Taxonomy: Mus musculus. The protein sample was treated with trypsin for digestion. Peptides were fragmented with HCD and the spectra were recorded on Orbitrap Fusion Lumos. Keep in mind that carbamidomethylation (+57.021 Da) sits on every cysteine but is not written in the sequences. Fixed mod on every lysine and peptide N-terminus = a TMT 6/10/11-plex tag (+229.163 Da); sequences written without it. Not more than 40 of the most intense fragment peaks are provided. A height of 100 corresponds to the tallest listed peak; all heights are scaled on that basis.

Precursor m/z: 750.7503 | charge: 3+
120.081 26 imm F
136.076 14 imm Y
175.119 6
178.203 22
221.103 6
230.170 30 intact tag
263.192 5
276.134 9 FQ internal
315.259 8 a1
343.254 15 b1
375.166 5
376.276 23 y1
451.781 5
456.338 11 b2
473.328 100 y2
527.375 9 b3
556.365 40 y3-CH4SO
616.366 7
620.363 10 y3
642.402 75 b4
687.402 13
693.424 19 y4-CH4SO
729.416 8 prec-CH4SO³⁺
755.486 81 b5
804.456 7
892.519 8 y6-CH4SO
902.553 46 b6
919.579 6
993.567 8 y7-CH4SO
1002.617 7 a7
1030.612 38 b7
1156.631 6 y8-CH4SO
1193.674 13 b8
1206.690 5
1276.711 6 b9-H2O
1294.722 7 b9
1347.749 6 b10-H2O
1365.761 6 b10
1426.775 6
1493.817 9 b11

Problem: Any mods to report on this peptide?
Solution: Yep: oxidation on M13.

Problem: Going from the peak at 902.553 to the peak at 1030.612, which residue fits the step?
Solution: That is a gap of 128.059, so it matches glutamine (Q) (residue mass 128.059).

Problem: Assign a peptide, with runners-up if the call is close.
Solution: IIADIFQYTAQHM[+15.9949]PK
Reliability: 99%
Close rivals: n/a

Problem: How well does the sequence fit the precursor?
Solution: Computed m/z 750.7501, giving +0.3 ppm error.

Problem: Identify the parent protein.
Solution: Methylmalonyl-CoA mutase, mitochondrial (Mmut, P16332), residues 239 to 253.